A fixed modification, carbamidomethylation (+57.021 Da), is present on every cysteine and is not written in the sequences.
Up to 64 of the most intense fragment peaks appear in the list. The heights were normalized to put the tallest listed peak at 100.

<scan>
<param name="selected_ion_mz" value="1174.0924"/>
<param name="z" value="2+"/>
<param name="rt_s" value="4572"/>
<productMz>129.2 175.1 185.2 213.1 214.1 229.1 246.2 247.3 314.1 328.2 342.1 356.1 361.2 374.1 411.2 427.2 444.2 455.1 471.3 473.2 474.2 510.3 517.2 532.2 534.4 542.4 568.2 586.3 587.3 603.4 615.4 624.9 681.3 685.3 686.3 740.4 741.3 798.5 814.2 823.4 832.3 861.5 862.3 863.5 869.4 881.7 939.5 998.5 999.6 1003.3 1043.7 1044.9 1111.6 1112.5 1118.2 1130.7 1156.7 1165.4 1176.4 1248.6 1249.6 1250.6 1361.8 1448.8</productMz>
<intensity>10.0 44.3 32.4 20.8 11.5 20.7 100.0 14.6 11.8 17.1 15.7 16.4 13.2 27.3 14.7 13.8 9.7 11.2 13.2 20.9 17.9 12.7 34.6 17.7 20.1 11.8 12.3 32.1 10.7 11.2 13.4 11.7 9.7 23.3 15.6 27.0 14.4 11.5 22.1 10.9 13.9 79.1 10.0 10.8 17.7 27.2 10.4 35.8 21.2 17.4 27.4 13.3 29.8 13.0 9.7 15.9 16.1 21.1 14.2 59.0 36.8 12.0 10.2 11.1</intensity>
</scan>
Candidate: LVEEDVLTSIHIEEHEIDAR (0.99)
Modifications: none
Formula: C101H163N27O37
Precursor mass error: -0.0 ppm
Explained intensity: 54%
Bonds covered: 18 of 19
From protein: DNA-directed RNA polymerase subunit beta (rpoB, P60281)
Position in protein: 732-751
Neutral mass: 2346.170 Da
Assignments: {"y1": 175.1, "a2": 185.2, "b2": 213.1, "y2-NH3": 229.1, "y2": 246.2, "b3": 342.1, "y3": 361.2, "b4": 471.3, "y4": 474.2, "b5-H2O": 568.2, "b5": 586.3, "b5 13C": 587.3, "y5": 603.4, "y10++": 624.9, "y11++": 681.3, "b6": 685.3, "y6": 740.4, "y6 13C": 741.3, "b7": 798.5, "y7": 869.4, "y15++": 881.7, "y8": 998.5, "y8 13C": 999.6, "y9": 1111.6, "y9 13C": 1112.5, "y10": 1248.6, "y10 13C": 1249.6, "y11": 1361.8, "y12": 1448.8}

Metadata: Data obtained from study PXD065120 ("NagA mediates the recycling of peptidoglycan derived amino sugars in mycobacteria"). organism=Mycolicibacterium smegmatis. The digest was prepared with trypsin. Recorded on Orbitrap Fusion. Low-resolution MS/MS; allow 0.5 m/z on fragment masses.